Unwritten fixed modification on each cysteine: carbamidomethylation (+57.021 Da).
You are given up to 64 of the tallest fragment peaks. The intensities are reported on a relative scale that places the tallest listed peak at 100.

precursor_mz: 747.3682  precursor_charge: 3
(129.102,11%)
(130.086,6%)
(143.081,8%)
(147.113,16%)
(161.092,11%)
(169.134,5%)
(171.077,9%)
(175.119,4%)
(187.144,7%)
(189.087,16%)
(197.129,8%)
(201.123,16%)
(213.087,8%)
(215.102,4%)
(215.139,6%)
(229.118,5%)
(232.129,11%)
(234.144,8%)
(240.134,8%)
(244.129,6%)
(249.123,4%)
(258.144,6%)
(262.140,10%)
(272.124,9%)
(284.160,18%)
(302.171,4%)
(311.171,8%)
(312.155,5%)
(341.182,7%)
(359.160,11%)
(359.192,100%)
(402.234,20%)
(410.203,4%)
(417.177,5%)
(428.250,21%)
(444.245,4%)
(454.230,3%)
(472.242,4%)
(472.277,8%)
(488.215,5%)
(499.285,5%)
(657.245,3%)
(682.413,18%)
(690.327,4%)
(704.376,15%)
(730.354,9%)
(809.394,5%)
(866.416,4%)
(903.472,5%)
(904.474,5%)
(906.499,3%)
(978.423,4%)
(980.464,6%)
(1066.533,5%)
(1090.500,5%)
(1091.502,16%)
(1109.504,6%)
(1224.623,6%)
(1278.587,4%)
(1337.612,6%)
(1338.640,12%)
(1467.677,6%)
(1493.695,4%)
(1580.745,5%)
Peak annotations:
m/z 129.102: y1-H2O+
m/z 130.086: y1-NH3+
m/z 147.113: y1+
m/z 161.092: a2+
m/z 171.077: b2-H2O+
m/z 187.144: int TL-CO
m/z 189.087: b2+
m/z 197.129: int TL-H2O
m/z 201.123: int LS
m/z 213.087: int PD
m/z 215.102: int VD
m/z 215.139: int TL
m/z 229.118: int DL
m/z 240.134: int LSG-H2O
m/z 244.129: y2-H2O+
m/z 258.144: int LSG
m/z 262.140: y2+
m/z 272.124: int GVD
m/z 284.160: b3-H2O+
m/z 302.171: b3+
m/z 341.182: y3-H2O+
m/z 359.192: y3+
m/z 472.277: y4+
m/z 682.413: y6+
m/z 906.499: y8+
m/z 1066.533: y9+
m/z 1338.640: y12+
m/z 1467.677: y13+
Candidates:
1) STLSGVDLENGTCSHPLIPDK - very high, 99%
Modifications: only the fixed ones
Elemental formula: C94H154N26O35S
Monoisotopic mass: 2239.0791 Da
Mass error: +1.7 ppm
Bond coverage: 11 of 20
Protein: Isoleucine--tRNA ligase, mitochondrial (IARS2, Q9NSE4)
Protein positions: 352-372
Species: Homo sapiens
Observed mass: 2239.083 Da
Order not shown by the fragments: S1-T2, S4-L8, N10-T12, S14-H15, P16-L17

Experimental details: Species: Homo sapiens. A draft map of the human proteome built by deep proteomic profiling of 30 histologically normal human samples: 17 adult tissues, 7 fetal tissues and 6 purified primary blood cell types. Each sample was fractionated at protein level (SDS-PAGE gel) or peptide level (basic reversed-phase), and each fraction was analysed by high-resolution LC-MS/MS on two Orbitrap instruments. Sample conditions: clinical group: histologically normal; time: adult; material: CD4+ T cells; extract: basic reversed-phase peptide fractionation; method: basic reversed-phase fractionation, LTQ Orbitrap Elite; fraction: 05. Spectra were acquired by HCD fragmentation.